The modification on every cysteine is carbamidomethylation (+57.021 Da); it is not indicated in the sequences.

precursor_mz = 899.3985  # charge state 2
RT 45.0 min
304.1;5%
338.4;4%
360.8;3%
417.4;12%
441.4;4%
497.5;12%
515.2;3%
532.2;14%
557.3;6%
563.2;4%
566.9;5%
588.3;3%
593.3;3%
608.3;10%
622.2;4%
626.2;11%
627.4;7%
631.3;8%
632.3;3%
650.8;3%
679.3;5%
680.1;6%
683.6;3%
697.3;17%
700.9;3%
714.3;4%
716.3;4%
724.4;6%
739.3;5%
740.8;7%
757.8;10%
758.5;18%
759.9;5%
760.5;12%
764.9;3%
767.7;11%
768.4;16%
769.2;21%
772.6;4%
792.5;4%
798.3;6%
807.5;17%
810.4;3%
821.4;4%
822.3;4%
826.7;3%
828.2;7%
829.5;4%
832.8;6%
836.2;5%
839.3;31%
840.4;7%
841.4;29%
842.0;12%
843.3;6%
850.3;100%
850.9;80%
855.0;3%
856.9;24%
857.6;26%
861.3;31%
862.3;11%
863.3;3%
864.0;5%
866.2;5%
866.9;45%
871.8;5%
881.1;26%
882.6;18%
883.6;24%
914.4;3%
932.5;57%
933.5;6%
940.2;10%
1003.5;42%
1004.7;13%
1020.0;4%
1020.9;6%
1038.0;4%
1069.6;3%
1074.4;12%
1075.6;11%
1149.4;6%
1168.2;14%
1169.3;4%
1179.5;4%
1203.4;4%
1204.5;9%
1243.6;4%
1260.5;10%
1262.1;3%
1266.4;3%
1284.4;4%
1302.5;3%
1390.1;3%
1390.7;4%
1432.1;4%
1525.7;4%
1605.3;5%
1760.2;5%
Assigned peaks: y2 at 304.1; y3 at 417.4; y4-NH3 at 515.2; y4 at 532.2; b7-H3PO4 at 626.2; y5 at 631.3; y5 isotope at 632.3; b8-H3PO4 at 697.3; b7 at 724.4; y15-H3PO4++ at 758.5; y6 at 760.5; b9-H3PO4 at 768.4; y15++ at 807.5; b10-H3PO4 at 839.3; b10-H3PO4 isotope at 840.4; y7-H2O at 843.3; parent-H3PO4++ at 850.3; y7 at 861.3; y7 isotope at 862.3; y16++ at 864.0; b9 at 866.2; y8-H2O at 914.4; y8 at 932.5; y8 isotope at 933.5; b11-H3PO4 at 940.2; y9 at 1003.5; y9 isotope at 1004.7; b12-H3PO4 at 1069.6; y10 at 1074.4; y10 isotope at 1075.6; b12-H2O at 1149.4; y11 at 1203.4; y12-NH3 at 1243.6; y12 at 1260.5; b13 at 1266.4; b16-H3PO4 at 1525.7
Best hit: ALGS(+79.97)EGEAAATEVDLER
Posterior probability: 99%
Other contenders: nothing close
Modified residues: phosphorylation on S4
Molecular formula: C70H117N20O33P
Cleavages seen: 13 of 16
Species: Mus musculus
Precursor neutral mass: 1796.782 Da
Order taken from the database: G3-E5, E16-R17

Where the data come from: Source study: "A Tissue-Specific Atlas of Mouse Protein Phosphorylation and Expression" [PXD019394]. Sampled organism(s): Mus musculus. The sample: run type: fraction series; material: testis; extract: phosphopeptides, SCX-IMAC enrichment; fraction: 3. Peptides were produced with trypsin as the protease. Spectra were acquired by CID fragmentation; the instrument was LTQ Orbitrap. Expect fragment mass errors of up to 0.5 m/z.